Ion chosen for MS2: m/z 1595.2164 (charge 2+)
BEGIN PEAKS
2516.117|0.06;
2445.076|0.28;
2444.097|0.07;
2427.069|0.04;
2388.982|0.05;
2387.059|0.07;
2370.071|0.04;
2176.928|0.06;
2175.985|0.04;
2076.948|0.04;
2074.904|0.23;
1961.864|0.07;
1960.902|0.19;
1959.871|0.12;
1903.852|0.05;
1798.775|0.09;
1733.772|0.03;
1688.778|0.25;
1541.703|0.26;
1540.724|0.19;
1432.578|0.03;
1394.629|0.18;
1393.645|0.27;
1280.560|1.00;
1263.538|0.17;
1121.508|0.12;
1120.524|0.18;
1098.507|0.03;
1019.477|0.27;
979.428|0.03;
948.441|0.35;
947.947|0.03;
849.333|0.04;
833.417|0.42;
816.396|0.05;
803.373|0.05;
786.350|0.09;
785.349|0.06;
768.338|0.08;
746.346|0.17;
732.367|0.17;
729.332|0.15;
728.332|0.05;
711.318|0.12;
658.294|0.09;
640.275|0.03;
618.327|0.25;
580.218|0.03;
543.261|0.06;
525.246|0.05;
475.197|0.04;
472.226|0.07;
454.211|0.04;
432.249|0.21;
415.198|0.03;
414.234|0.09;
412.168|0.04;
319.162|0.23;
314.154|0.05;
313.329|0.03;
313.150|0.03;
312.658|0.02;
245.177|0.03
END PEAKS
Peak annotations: y(3) = 319.16, y(4) = 432.25, y(5) = 618.33, y(6) = 732.37, y(7) = 833.42, y(8) = 948.44, y(9) = 1019.48, y(10) = 1120.52, y(11) = 1280.56, y(12) = 1393.65, y(13) = 1540.72, y(17) = 1959.87, y(18) = 2074.90, y(19) = 2175.99, y(21) = 2387.06, y(22) = 2444.10, b(8) = 746.35, b(9) = 803.37, y(4)-H2O = 414.23, y(7)-NH3 = 816.40, y(11)-NH3 = 1263.54, y(21)-NH3 = 2370.07, y(22)-NH3 = 2427.07, b(5)-H2O = 472.23, b(6)-H2O = 543.26, b(7)-NH3 = 658.29, b(8)-H2O = 728.33, b(8)-NH3 = 729.33, b(9)-H2O = 785.35, b(9)-NH3 = 786.35, b(12)-NH3 = 1098.51, int(PNT) = 313.15, int(WLD) = 415.20
Leading candidate: GTLSMANAGPNTN[Deamidated]GSQFFIC[Carbamidomethyl]TADTNWLDGK
Assignment confidence: 40%
Competing matches: GTLSMANAGPNTNGSQ[Deamidated]FFIC[Carbamidomethyl]TADTNWLDGK (20%); something unlisted (40%)

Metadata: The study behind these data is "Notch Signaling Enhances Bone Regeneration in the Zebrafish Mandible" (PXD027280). Organism(s): Danio rerio. Proteins were cut into peptides with trypsin. Measurements were performed with Q Exactive HF as the instrument. Peaks come from MaxQuant's processed lists, in which most multiply charged fragments are given as 1+.